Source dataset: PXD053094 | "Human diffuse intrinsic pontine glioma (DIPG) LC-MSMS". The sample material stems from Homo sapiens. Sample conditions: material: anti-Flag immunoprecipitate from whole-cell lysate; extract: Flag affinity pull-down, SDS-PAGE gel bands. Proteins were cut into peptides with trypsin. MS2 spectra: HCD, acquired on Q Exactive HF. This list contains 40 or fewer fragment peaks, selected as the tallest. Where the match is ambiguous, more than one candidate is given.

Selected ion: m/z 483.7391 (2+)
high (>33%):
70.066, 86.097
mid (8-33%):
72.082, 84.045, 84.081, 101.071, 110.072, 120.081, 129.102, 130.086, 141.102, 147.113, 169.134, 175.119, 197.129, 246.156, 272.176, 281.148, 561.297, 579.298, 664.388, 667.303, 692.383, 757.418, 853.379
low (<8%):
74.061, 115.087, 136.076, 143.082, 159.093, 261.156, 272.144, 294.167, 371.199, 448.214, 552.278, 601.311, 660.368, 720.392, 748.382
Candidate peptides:
1) IWDYQNK - 0.99
Modifications: none; Chemical formula: C45H63N11O13; Mass error: +3.1 ppm; Matched intensity: 44%; Backbone bonds with an ion: 5 of 6; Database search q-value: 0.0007; Residues the ladder does not order: Y4-Q5
Peak identities: 84.045 [immonium Q-NH3], 84.081 [immonium K-NH3], 86.097 [immonium L/I], 101.071 [immonium Q], 129.102 [y1-H2O], 130.086 [y1-NH3], 136.076 [immonium Y], 147.113 [y1], 159.093 [immonium W], 261.156 [y2], 272.176 [a2], 552.278 [y4], 667.303 [y5], 853.379 [y6]